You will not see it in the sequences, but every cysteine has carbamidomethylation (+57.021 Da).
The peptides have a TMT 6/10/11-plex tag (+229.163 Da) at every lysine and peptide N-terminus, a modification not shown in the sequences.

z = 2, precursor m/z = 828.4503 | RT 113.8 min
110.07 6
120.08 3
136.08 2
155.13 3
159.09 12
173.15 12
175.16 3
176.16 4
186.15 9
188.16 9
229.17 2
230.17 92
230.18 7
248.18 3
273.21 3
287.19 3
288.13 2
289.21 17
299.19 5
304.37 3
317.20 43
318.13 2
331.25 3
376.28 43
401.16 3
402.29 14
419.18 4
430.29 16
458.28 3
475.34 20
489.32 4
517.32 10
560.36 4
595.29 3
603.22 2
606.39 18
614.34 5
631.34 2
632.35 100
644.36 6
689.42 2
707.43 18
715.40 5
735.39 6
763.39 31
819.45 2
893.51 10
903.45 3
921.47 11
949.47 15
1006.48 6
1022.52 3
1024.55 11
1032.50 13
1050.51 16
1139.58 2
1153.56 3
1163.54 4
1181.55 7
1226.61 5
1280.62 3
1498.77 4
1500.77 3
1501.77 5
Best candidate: SISDMWTMVK, probability 99%
Mods: only the fixed ones; Formula: C68[13C]8H124N14[15N]2O20S2; Calculated mass: 1654.8828 Da; Error: +1.9 ppm; Share of listed intensity explained: 82%; Backbone bonds with an ion: 9 of 9; Protein match: Nuclear pore complex protein Nup93 (NUP93, Q8N1F7); Residues: 219-228; Organism: Homo sapiens; Measured neutral mass: 1654.886 Da
Labelled peaks: 159.09 [imm. W], 230.17 [tag ion], 288.13 [int WT], 289.21 [a(1)], 317.20 [b(1)], 318.13 [int MW], 376.28 [y(1)], 401.16 [int MWT-18], 402.29 [a(2)], 419.18 [int MWT], 430.29 [b(2)], 475.34 [y(2)], 489.32 [a(3)], 517.32 [b(3)], 606.39 [y(3)], 614.34 [b(4)-18], 632.35 [b(4)], 689.42 [y(4)-18], 707.43 [y(4)], 735.39 [a(5)], 763.39 [b(5)], 819.45 [precursor-18^2], 893.51 [y(5)], 921.47 [a(6)], 949.47 [b(6)], 1022.52 [a(7)], 1024.55 [y(6)], 1032.50 [b(7)-18], 1050.51 [b(7)], 1139.58 [y(7)], 1153.56 [a(8)], 1163.54 [b(8)-18], 1181.55 [b(8)], 1226.61 [y(8)], 1280.62 [b(9)]

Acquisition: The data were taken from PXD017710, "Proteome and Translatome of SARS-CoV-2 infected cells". The specimen is from Homo sapiens. The enzyme used for digestion was trypsin. Fragmentation by HCD; spectra measured on Q Exactive HF.